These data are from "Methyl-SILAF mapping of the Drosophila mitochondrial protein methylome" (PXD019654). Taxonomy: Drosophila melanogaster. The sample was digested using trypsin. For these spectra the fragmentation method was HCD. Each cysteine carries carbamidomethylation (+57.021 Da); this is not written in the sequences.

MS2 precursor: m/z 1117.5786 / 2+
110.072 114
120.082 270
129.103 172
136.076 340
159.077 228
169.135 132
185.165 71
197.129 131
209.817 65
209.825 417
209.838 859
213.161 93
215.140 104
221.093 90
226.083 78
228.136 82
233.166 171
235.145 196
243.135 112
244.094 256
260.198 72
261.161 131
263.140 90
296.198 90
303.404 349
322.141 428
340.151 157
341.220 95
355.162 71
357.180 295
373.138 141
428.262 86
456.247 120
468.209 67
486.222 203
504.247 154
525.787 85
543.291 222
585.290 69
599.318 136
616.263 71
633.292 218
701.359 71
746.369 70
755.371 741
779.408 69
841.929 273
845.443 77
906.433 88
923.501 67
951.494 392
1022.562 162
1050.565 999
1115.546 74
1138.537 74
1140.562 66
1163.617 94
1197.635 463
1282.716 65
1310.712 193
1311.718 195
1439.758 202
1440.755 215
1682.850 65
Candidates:
#1 SAIRDPDPVVFLENELVYGT [very high, 99%]
Mods: none
Precursor error: +7.2 ppm
Bonds covered: 11 of 19
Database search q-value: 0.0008
Species: Drosophila melanogaster
Observed mass: 2233.143 Da
Order not fixed by the main ion series: S1-A2, I3-R4, P6-D7, P8-V9, N14-E15, L16-V17, Y18-T20
Assigned peaks:
immonium F: 120.082
immonium Y: 136.076
b2: 159.077
internal PV-CO: 169.135
internal LV-CO: 185.165
internal PV: 197.129
internal LV: 213.161
internal LE-CO: 215.140
internal YG: 221.093
internal EN-H2O: 226.083
internal FL-CO: 233.166
internal VY-CO: 235.145
internal LE: 243.135
internal EN: 244.094
internal FL: 261.161
internal VY: 263.140
internal PVV: 296.198
y3-H2O: 322.141
y3: 340.151
internal LEN: 357.180
internal ENE: 373.138
b4: 428.262
internal NELV: 456.247
internal LENE: 486.222
internal FLEN: 504.247
b10 2+: 525.787
b5: 543.291
b11 2+: 599.318
b7: 755.371
b15 2+: 841.929
y8-H2O: 906.433
a9: 923.501
b9: 951.494
a10: 1022.562
b10: 1050.565
b11: 1197.635
a12: 1282.716
b12: 1310.712
b12 iso1: 1311.718
b13: 1439.758
b13 iso1: 1440.755
b15: 1682.850